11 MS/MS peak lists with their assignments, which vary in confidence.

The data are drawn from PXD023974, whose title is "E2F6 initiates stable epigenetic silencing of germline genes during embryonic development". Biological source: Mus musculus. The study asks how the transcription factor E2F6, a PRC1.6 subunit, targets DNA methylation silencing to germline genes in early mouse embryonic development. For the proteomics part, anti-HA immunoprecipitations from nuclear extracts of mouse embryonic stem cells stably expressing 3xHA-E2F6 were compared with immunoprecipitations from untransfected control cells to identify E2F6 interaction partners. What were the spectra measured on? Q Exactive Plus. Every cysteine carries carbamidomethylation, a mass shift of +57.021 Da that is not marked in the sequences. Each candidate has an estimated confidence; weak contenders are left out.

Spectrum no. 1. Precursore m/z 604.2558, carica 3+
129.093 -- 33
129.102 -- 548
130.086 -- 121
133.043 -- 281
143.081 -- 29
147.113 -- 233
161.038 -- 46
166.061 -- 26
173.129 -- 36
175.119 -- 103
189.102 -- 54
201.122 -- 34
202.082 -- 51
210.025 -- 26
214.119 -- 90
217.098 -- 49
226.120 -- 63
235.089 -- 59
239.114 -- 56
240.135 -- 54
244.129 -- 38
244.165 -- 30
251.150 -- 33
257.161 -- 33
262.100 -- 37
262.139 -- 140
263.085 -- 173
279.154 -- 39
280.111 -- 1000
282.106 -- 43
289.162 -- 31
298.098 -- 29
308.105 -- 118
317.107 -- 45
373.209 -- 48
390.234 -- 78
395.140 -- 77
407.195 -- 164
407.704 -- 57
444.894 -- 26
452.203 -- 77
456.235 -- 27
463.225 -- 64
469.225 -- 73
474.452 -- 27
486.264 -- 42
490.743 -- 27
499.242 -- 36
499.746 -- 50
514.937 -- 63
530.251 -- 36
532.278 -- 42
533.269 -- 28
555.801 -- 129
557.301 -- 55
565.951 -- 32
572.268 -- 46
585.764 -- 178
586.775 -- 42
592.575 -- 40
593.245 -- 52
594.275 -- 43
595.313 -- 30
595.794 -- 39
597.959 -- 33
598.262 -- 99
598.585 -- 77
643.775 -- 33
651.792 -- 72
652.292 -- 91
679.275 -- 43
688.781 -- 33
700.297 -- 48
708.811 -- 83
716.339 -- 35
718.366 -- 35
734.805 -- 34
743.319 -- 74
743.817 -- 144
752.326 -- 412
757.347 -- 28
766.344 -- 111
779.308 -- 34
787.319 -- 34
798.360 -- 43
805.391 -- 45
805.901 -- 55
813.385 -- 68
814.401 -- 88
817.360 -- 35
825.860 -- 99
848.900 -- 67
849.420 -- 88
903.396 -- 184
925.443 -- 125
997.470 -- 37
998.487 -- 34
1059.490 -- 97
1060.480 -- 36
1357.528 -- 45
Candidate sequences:
1. CFSNDQGVHCSEKDK [near certain, 99%]
Residues whose order the peaks leave open: G7-V8, C10-E12
What each peak is:
ion	m/z
y1	147.11
y2	262.14
y3	390.23
y6	766.34
y7	903.40
y7++	452.20
y9	1059.49
y9++	530.25
y10++	594.28
y11++	651.79
y12++	708.81
y13++	752.33
y14++	825.86
b2	308.11
b3	395.14
y1-H2O	129.10
y1-NH3	130.09
y2-H2O	244.13
y3-NH3	373.21
y10-NH3++	585.76
y12-NH3++	700.30
y13-H2O++	743.32
y13-NH3++	743.82
a1	133.04
a2	280.11
precursor-NH3+++	598.59
int. SN	202.08
int. HC	298.10
int. SND	317.11
y11++ isotope	652.29
y9 isotope	1060.48

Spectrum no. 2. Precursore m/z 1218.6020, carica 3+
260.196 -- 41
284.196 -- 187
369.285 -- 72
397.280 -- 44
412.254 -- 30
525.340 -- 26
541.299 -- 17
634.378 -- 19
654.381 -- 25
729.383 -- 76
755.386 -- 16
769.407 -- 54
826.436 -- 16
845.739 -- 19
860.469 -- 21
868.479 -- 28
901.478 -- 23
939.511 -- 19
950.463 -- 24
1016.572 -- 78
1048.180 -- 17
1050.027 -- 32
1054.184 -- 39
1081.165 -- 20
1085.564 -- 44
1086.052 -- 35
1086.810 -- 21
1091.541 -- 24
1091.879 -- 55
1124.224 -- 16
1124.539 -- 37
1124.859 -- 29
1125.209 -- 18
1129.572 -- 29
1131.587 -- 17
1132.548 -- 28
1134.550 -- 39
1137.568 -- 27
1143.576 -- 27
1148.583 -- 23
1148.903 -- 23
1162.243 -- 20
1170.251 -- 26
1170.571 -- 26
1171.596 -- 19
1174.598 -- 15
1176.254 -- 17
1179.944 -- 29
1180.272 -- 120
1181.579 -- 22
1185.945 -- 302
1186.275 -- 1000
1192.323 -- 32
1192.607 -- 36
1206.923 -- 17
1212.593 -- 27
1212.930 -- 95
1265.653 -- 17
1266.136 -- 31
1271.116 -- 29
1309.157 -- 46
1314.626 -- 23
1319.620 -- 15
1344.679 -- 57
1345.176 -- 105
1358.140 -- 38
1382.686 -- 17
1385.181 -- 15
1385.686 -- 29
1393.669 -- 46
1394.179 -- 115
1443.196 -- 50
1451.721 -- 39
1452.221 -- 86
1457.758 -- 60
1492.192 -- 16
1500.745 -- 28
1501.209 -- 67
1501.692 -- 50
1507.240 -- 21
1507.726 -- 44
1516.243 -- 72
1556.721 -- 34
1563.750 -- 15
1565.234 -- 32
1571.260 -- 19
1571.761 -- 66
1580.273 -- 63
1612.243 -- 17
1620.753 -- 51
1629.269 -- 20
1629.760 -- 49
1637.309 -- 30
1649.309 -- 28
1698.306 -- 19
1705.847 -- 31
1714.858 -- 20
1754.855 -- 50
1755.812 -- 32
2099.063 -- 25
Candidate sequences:
1. LGLIQEDVASSCIPRDKFS[+79.9663]PTQDRPESSTVLK [near certain, 99%]
Residues whose order the peaks leave open: L1-L3, C12-I13, P14-D16, K17-S19, P20-Q22, P25-E26, S27-V30, L31-K32
What each peak is:
ion	m/z
y2	260.20
y6	634.38
y8	860.47
y9	1016.57
y10	1131.59
y13	1457.76
y13++	729.38
y16++	950.46
y19++	1134.55
y21++	1271.12
y22++	1314.63
y23++	1358.14
y24++	1393.67
y25++	1443.20
y27++	1565.23
y28++	1629.27
b3	284.20
b4	397.28
b5	525.34
b6	654.38
b7	769.41
b8	868.48
b9	939.51
b16	1754.86
b23++	1319.62
y16-H3PO4++	901.48
y19-H3PO4++	1085.56
y22-H3PO4++	1265.65
y23-H3PO4++	1309.16
y24-H3PO4++	1344.68
y26-H3PO4++	1451.72
y26-NH3++	1492.19
y27-H3PO4++	1516.24
y27-NH3++	1556.72
y28-H3PO4++	1580.27
y28-NH3++	1620.75
b19-H3PO4	2099.06
b19-H3PO4++	1050.03
b26-H2O++	1501.69
a4	369.29
precursor-H3PO4+++	1185.95
precursor-H2O+++	1212.59
precursor-NH3+++	1212.93
int. GLIQ	412.25
y19-H3PO4++ isotope	1086.05
precursor-H3PO4+++ isotope	1186.28
y22-H3PO4++ isotope	1266.14
y24-H3PO4++ isotope	1345.18
y24++ isotope	1394.18
y26-H3PO4++ isotope	1452.22
y28++ isotope	1629.76

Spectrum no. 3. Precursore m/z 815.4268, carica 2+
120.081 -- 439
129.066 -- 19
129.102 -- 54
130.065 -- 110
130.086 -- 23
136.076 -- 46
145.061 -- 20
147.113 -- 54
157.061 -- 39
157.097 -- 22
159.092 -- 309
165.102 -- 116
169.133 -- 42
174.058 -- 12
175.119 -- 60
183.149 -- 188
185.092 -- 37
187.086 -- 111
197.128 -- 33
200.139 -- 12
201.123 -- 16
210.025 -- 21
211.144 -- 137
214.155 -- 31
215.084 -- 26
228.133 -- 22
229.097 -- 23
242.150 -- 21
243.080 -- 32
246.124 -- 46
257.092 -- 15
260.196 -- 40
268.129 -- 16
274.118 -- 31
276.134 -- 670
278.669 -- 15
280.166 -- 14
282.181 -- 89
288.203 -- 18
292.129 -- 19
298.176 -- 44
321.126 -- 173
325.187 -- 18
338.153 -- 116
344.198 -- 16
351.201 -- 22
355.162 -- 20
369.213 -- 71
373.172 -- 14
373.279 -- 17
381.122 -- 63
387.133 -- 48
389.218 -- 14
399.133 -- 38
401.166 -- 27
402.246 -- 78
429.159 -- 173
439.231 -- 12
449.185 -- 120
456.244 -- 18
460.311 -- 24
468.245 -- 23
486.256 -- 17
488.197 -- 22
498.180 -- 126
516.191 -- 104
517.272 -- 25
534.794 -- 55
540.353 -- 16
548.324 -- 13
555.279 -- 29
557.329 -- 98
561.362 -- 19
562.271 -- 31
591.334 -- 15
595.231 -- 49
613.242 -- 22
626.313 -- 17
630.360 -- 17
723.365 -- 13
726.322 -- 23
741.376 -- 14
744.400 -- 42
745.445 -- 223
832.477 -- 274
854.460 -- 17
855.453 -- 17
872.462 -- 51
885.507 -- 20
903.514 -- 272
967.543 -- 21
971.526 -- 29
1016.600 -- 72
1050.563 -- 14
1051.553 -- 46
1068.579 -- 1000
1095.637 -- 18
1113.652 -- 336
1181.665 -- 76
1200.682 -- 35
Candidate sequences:
1. [+42.0106]-MFQIPVQNLDNIR [near certain, 99%]
Residues whose order the peaks leave open: none
What each peak is:
ion	m/z
y1	175.12
y2	288.20
y3	402.25
y4	517.27
y5	630.36
y6	744.40
y7	872.46
y8	971.53
y9	1068.58
y9++	534.79
y10	1181.67
y10++	591.33
b1	174.06
b2	321.13
b3	449.19
b4	562.27
y9-H2O	1050.56
y9-NH3	1051.55
int. PVQ	325.19
int. FQI	389.22
int. PVQN	439.23
int. LDNI	456.24
Imm-F	120.08

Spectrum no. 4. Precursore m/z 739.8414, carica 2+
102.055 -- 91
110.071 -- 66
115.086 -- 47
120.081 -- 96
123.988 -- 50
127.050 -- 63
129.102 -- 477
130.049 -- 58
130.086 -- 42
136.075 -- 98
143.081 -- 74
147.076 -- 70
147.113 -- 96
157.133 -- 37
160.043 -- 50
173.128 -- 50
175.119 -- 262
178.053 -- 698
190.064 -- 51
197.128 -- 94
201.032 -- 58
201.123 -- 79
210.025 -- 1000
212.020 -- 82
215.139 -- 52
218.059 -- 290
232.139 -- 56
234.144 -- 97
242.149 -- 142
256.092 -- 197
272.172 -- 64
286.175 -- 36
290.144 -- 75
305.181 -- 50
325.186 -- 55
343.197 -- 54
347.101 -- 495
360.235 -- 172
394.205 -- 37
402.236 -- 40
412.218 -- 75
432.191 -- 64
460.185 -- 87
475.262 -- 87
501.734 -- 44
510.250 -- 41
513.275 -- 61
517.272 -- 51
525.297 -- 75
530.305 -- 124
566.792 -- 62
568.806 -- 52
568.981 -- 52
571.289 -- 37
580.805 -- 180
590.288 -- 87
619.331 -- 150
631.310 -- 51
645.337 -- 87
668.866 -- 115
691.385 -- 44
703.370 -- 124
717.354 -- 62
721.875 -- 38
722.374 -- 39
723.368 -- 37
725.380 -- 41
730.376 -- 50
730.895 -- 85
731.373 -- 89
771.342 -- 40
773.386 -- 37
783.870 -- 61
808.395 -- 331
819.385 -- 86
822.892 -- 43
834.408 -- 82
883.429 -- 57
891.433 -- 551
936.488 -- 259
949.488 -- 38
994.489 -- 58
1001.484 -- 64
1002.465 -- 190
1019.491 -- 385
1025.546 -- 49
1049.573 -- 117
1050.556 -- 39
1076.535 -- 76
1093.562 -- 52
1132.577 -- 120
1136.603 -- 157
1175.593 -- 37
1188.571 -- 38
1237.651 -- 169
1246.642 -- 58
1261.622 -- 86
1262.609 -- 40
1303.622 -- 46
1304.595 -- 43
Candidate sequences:
1. GCEIQGMLDDKGR [near certain, 99%]
Residues whose order the peaks leave open: G1-C2
What each peak is:
ion	m/z
y1	175.12
y2	232.14
y3	360.24
y4	475.26
y5	590.29
y6	703.37
y7	834.41
y8	891.43
y9	1019.49
y9++	510.25
y10	1132.58
y10++	566.79
y11	1261.62
y11++	631.31
b2	218.06
b3	347.10
b4	460.19
y9-H2O	1001.48
y9-NH3	1002.47
y9-NH3++	501.73
a2	190.06
a4	432.19
Imm-E	102.06
y11 isotope	1262.61

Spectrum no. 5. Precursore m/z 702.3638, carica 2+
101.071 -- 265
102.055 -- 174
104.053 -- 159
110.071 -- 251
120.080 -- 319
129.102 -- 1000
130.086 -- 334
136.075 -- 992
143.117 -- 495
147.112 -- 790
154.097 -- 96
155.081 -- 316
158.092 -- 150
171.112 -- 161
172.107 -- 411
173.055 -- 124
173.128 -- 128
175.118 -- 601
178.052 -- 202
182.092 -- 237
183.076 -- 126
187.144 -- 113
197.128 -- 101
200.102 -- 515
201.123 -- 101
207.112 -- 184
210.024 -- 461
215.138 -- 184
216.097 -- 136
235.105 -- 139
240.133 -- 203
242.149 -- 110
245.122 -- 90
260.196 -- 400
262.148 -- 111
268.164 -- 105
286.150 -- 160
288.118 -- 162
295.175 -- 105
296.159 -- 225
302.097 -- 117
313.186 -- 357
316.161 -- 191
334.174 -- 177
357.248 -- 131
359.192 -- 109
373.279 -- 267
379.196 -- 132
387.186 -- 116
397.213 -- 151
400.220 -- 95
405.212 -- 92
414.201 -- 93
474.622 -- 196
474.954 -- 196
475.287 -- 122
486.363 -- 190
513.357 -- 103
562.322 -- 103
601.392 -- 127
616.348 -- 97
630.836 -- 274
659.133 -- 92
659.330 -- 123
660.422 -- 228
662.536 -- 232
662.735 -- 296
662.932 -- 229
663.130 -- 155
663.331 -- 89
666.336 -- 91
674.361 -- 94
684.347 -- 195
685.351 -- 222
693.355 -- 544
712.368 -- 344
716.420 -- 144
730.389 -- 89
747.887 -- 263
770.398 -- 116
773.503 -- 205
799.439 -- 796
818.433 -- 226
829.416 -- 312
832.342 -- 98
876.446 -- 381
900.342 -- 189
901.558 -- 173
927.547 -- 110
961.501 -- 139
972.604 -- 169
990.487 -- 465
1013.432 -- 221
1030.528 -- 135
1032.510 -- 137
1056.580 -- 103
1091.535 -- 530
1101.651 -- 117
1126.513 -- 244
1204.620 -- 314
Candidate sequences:
1. QALTNCDDILIK [near certain, 99%]
Residues whose order the peaks leave open: Q1-A2
What each peak is:
ion	m/z
y1	147.11
y2	260.20
y3	373.28
y4	486.36
y5	601.39
y6	716.42
y7	876.45
y8	990.49
y9	1091.54
y10	1204.62
b2	200.10
b3	313.19
y1-H2O	129.10
y1-NH3	130.09
b2-H2O	182.09
b2-NH3	183.08
b3-H2O	295.18
b3-NH3	296.16
b8-H2O	900.34
b9-H2O	1013.43
b10-H2O	1126.51
a1	101.07
a2	172.11
precursor-H2O++	693.36
int. ALTN	400.22

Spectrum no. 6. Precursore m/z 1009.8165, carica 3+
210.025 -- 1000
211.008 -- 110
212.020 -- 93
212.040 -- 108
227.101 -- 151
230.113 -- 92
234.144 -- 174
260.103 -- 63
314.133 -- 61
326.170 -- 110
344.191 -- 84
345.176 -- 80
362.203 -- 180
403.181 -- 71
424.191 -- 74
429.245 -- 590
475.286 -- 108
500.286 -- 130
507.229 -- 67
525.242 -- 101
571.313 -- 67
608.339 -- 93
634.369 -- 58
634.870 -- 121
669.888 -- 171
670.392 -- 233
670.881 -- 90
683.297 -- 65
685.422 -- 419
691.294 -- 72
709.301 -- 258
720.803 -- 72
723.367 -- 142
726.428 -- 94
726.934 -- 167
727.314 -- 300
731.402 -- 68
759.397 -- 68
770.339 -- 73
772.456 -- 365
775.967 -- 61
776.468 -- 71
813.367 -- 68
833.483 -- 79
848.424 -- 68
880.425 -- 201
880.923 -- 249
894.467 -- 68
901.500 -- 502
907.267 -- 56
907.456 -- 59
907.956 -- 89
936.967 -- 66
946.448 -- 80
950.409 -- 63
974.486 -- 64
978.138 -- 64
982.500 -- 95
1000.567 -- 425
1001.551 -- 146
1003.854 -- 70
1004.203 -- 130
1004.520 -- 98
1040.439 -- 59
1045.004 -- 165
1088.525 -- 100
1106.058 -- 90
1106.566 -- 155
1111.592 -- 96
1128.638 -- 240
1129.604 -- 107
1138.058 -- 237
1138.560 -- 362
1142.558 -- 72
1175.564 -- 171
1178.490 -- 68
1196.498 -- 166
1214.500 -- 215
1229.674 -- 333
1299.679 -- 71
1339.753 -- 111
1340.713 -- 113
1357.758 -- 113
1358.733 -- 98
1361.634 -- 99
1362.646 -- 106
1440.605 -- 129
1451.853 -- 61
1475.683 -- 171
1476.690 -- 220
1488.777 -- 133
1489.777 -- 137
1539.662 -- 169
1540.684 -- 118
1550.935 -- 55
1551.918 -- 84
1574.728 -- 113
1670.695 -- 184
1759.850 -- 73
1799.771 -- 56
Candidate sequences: unknown

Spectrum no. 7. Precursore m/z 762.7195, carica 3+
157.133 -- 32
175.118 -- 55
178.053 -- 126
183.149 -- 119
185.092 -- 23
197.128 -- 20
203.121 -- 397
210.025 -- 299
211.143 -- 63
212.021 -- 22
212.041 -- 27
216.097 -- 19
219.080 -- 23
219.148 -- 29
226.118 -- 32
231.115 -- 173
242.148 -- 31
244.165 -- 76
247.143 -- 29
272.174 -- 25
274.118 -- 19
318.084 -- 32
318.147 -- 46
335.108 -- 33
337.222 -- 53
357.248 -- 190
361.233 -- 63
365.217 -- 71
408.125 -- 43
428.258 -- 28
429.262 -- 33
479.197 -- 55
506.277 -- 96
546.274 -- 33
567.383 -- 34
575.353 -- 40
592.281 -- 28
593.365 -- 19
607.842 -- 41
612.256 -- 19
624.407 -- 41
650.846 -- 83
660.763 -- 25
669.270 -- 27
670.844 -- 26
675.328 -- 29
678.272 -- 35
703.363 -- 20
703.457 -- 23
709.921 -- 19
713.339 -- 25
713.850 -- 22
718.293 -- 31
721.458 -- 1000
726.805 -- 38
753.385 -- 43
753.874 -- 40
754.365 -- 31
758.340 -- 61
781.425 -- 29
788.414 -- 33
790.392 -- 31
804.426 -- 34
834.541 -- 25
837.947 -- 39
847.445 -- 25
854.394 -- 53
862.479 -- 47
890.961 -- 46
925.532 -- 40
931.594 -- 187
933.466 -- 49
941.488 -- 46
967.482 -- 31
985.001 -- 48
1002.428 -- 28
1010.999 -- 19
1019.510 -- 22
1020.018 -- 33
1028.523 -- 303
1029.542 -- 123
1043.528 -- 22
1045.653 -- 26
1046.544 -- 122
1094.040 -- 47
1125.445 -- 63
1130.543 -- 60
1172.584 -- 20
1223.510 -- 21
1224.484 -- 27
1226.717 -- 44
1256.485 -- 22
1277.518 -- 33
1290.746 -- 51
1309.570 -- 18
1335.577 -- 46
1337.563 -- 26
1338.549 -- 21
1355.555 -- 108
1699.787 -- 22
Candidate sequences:
1. VMSSTSCDKGSTNPLPGPLPLK [near certain, 99%]
Residues whose order the peaks leave open: C7-D8, G10-N13, P18-L19, P20-K22
What each peak is:
ion	m/z
y3	357.25
y5	567.38
y6	624.41
y7	721.46
y7++	361.23
y8	834.54
y9	931.59
y13	1290.75
y14++	709.92
y16++	847.45
y17++	890.96
y18++	941.49
y19++	985.00
y20++	1028.52
y21++	1094.04
b2	231.12
b3	318.15
b13	1355.56
b13++	678.27
b14++	726.81
y20-H2O++	1019.51
b12-H2O	1223.51
b12-NH3	1224.48
b12-H2O++	612.26
b13-H2O++	669.27
b14-NH3++	718.29
a2	203.12
int. PL-CO	183.15
int. PL	211.14
int. TN	216.10
int. MS	219.08
int. PLPG	365.22
int. PLPGPL	575.35
y20-H2O++ isotope	1020.02

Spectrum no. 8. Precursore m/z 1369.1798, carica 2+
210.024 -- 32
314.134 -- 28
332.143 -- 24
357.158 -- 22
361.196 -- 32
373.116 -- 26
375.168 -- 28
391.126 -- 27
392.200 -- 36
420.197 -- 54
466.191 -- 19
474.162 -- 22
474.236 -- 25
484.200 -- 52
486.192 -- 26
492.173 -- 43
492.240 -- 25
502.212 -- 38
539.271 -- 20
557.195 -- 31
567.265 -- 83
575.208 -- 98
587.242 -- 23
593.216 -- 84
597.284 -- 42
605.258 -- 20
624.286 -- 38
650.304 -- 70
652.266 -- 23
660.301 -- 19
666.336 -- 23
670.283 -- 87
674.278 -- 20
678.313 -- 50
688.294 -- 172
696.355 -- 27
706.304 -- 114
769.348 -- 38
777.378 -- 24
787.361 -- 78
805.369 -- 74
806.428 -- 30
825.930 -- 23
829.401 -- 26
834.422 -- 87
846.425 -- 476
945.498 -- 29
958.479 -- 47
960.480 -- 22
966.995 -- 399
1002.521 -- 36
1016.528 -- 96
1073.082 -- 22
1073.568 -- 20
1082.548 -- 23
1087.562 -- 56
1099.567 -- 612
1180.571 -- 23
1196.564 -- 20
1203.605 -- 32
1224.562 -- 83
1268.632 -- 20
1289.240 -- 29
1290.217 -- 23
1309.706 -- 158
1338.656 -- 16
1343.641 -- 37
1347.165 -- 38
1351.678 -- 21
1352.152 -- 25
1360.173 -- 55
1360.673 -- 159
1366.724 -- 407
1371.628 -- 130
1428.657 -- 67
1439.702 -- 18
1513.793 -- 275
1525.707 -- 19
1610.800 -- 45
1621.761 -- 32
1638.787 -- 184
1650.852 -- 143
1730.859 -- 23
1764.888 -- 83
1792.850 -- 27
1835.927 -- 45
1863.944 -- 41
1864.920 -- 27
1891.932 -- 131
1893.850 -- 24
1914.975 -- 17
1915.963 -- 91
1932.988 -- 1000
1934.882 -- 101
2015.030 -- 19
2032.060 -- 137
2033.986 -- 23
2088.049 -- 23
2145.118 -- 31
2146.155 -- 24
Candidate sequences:
1. TTECTIVPANHFGPIPGVPVGTMWR [near certain, 99%]
Residues whose order the peaks leave open: T1-E3, P19-V20, G21-T22, W24-R25
What each peak is:
ion	m/z
y2	361.20
y3	492.24
y5	650.30
y7	846.43
y8	945.50
y9	1002.52
y10	1099.57
y12	1309.71
y13	1366.72
y14	1513.79
y15	1650.85
y15++	825.93
y16	1764.89
y17	1835.93
y18	1932.99
y18++	967.00
y19	2032.06
y19++	1016.53
y22++	1203.61
b3	332.14
b4	492.17
b5	593.22
b6	706.30
b7	805.37
b11	1224.56
b12	1371.63
b13	1428.66
b14	1525.71
b15	1638.79
b17	1792.85
b18	1891.93
b20	2088.05
y7-NH3	829.40
y10-NH3	1082.55
y18-H2O	1914.98
y18-NH3	1915.96
y18-NH3++	958.48
y19-NH3	2015.03
b3-H2O	314.13
b4-H2O	474.16
b5-H2O	575.21
b6-H2O	688.29
b7-H2O	787.36
b15-NH3	1621.76
b23-NH3++	1180.57
a6	678.31
a7	777.38
a11	1196.56
a12	1343.64
a15	1610.80
a18	1863.94
precursor-H2O++	1360.17
precursor-NH3++	1360.67
int. CTI-H2O	357.16
int. TEC-H2O	373.12
int. CTI	375.17
int. TEC	391.13
int. PANH	420.20
int. CTIV	474.24
int. PANHF	567.27
int. PANHFG	624.29
a18 isotope	1864.92

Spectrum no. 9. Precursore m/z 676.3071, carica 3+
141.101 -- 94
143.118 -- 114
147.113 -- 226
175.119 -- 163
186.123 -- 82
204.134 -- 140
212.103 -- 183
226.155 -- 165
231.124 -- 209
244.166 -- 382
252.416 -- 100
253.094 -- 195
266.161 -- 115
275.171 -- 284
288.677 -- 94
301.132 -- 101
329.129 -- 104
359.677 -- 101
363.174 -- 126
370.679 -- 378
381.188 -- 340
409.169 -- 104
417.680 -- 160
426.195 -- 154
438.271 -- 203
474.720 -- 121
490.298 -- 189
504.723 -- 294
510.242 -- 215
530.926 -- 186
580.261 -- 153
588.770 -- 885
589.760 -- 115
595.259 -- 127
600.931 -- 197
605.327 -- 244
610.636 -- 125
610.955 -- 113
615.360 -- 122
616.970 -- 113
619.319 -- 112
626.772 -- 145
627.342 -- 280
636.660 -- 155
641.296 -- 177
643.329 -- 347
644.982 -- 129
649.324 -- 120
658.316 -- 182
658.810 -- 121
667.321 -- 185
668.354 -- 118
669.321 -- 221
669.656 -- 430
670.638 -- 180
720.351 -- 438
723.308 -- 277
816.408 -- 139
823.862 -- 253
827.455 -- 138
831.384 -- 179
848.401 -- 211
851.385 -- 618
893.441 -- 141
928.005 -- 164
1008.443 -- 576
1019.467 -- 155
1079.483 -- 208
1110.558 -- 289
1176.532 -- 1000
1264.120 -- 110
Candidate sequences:
1. KHDPNMQPACQDDSKAGK [near certain, 99%]
Residues whose order the peaks leave open: K1-H2, P4-Q7, S14-K15
What each peak is:
ion	m/z
y1	147.11
y2	204.13
y3	275.17
y5	490.30
y6	605.33
y7	720.35
y8	848.40
y9	1008.44
y9++	504.72
y10	1079.48
y11	1176.53
y11++	588.77
y15++	823.86
b2	266.16
b3	381.19
b7	851.39
b7++	426.20
b8++	474.72
b9	1019.47
b9++	510.24
y2-H2O	186.12
y8-NH3	831.38
y11-NH3++	580.26
b3-H2O	363.17
b7-NH3++	417.68
precursor-NH3+++	670.64
int. PN	212.10
int. HD	253.09
int. PAC	329.13

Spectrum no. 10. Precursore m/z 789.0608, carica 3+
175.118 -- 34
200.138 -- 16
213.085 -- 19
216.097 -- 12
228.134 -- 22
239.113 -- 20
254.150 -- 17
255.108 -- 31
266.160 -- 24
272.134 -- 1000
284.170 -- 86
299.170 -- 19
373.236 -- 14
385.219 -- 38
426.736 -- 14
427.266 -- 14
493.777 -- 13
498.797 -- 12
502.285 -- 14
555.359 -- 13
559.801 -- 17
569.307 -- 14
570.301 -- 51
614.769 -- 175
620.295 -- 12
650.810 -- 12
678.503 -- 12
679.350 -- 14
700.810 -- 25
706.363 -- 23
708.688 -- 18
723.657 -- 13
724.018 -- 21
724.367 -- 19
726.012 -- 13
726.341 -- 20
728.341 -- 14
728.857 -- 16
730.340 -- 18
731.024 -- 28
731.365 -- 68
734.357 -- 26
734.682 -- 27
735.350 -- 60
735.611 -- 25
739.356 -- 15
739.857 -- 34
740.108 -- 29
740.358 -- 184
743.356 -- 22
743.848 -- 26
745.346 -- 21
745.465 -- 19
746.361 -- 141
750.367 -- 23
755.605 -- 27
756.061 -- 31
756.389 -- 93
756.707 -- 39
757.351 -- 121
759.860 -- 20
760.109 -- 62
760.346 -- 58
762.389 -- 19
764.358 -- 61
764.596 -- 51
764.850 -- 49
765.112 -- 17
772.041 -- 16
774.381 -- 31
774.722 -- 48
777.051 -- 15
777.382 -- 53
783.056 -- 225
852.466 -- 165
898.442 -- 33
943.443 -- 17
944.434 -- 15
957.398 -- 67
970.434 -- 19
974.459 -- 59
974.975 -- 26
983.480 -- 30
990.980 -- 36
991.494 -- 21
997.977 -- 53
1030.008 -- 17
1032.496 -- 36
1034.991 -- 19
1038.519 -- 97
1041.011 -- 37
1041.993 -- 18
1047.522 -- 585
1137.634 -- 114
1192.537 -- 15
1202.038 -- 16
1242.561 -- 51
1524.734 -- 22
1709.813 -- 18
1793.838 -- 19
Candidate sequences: unknown

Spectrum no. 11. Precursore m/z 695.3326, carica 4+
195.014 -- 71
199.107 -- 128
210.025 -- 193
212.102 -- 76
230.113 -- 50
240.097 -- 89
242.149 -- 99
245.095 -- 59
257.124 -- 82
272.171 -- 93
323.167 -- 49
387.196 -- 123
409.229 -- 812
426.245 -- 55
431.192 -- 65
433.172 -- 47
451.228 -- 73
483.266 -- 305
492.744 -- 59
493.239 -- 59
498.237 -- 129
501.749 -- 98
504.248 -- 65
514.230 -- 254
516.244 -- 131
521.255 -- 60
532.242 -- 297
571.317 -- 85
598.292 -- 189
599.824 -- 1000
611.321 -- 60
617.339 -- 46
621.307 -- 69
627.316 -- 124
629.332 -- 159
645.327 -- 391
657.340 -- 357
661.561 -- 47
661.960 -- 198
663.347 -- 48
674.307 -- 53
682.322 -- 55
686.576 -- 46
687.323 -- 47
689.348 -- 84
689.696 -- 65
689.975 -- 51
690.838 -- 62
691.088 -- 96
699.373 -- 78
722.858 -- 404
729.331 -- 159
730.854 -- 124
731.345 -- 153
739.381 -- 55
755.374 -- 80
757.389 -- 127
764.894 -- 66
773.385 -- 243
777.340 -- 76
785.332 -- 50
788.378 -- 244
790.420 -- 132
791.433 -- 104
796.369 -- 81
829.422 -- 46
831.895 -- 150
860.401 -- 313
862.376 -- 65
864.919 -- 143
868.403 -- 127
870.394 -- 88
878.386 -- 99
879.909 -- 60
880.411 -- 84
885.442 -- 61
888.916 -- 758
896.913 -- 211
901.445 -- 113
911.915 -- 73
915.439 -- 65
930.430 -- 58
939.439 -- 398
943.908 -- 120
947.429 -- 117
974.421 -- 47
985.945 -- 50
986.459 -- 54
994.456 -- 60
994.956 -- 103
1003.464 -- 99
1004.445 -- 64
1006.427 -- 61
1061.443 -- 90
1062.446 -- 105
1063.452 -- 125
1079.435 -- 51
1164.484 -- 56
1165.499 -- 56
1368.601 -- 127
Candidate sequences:
1. TPM[+15.9949]SVLQQTGGSMMDGPGPRIPDHPR [near certain, 99%]
Residues whose order the peaks leave open: T1-P2, M3-S4, P17-I21, P22-D23, P25-R26
What each peak is:
ion	m/z
y2	272.17
y3	409.23
y5	621.31
y10++	571.32
y11++	599.82
y12++	657.34
y13++	722.86
y14++	788.38
y15++	831.90
y16++	860.40
y17++	888.92
y18++	939.44
y19++	1003.46
b2	199.11
b4	433.17
b5	532.24
b6	645.33
b7	773.39
b8	901.45
y17-H2O++	879.91
y17-NH3++	880.41
y18-H2O++	930.43
y19-H2O++	994.46
y19-NH3++	994.96
b5-H2O	514.23
b6-H2O	627.32
b7-H2O	755.37
a5	504.25
a6	617.34
int. GPG	212.10
int. QT	230.11
int. LQ	242.15
int. PM[+15.9949]	245.10
int. QQ	257.12
int. PM[+15.9949]SV	431.19